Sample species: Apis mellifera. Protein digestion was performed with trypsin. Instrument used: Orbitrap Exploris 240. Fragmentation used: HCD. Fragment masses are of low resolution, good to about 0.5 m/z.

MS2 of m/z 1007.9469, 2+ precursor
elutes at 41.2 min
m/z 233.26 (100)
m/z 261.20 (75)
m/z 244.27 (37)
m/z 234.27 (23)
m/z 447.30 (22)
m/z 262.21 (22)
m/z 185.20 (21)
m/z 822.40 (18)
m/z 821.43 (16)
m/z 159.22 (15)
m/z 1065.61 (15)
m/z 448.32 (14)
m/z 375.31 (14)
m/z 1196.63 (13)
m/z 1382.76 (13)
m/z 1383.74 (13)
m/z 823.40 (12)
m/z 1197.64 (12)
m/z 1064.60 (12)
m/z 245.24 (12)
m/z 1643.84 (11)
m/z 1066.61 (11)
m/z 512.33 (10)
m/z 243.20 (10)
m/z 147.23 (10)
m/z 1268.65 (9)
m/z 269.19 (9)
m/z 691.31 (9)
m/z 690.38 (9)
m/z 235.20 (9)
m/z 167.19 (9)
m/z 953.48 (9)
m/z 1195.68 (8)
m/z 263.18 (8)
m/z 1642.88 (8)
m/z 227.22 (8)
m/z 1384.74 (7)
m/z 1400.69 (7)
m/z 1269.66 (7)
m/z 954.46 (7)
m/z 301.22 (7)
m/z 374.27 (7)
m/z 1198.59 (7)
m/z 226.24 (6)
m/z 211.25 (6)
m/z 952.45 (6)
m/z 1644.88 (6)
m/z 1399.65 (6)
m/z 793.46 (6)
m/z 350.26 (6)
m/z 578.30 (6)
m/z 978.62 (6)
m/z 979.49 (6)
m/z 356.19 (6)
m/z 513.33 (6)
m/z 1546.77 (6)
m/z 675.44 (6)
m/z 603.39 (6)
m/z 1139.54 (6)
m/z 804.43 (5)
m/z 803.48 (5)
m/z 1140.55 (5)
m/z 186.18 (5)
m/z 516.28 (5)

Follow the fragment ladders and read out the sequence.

Precursor neutral mass is 2013.879 Da (m/z 1007.9469, charge state 2+).

For the y series, read from the C-terminus and start from water plus a proton (19.018):
y1 147.23: +128.21 = K/Q
y2 244.27: +97.04 = P
y3 375.31: +131.04 = M
y4 512.33: +137.02 = H
y5 675.44: +163.11 = Y
y6 803.48: +128.04 = K/Q
y? 1064.60: +261.12 = a mass that would fit F + N, or M(+15.99) + N
y? 1195.68: +131.08 = M
Final y -> MH+: 819.21 = residues left unassigned

The b-ion series, read from the N-terminus, with a start of 1.007 (one proton):
b2 261.20: +260.19 = a mass that would fit E + M, or F + L/I, or L/I + M(+15.99), or P + Y
b3 374.27: +113.07 = L/I

Between the cleavages of b 374.27 and y 1195.68, by the precursor mass: 445.94 = residues left unassigned

Putting the steps together: {260.19}L{445.94}M{261.12}(K/Q)YHMP(K/Q). This is not a full sequence. Each L may be isoleucine.

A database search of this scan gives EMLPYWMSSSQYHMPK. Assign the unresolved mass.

EM weighs 260.083, for the gap of 260.19.
PYW weighs 446.195, for the gap of 445.94.
SSS weighs 261.096, for the gap of 261.12.
Total: 2013.879 Da calculated, 2013.879 Da from the precursor.

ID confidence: confident, 99%
Peak assignments: 147.23 (y1); 159.22 (immonium W); 226.24 (y2-H2O); 227.22 (y2-NH3); 233.26 (a2); 243.20 (b2-H2O); 244.27 (y2); 261.20 (b2); 356.19 (b3-H2O); 374.27 (b3); 375.31 (y3); 512.33 (y4); 675.44 (y5); 691.31 (y11++); 803.48 (y6); 1064.60 (y9); 1195.68 (y10)